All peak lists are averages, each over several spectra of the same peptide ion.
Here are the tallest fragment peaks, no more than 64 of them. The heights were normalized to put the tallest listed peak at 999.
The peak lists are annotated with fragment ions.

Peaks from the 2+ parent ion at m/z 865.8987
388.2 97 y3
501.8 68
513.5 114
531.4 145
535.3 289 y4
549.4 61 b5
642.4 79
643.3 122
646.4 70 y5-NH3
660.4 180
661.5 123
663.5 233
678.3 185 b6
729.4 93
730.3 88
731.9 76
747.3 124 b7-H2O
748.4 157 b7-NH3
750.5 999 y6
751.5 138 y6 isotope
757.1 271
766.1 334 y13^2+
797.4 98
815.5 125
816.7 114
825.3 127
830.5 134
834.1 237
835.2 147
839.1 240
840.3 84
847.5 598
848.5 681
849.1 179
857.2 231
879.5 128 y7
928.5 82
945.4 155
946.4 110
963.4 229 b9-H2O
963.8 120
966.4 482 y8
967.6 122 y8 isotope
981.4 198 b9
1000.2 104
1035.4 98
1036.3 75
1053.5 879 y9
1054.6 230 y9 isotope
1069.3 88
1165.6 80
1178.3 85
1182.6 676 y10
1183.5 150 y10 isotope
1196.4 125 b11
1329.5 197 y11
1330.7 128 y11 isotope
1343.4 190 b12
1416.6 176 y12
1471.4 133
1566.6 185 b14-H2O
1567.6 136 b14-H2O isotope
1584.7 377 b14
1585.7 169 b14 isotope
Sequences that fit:
#1 SINSFESSESQM(+15.99)QLK - 99%
Modified residues: oxidation on M12; Chemical formula: C71H115N19O29S; Intensity explained: 56%; From protein: Pre-mRNA-splicing factor 18 (prp18, O94406); Protein positions: 213-227; Protein's organism: Schizosaccharomyces pombe; Order not shown by the fragments: S1-I2, S10-Q11, Q13-L14

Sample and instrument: The analysed material came from Schizosaccharomyces pombe. The experiment used CID for fragmentation. Fragment tolerance: 0.5 m/z.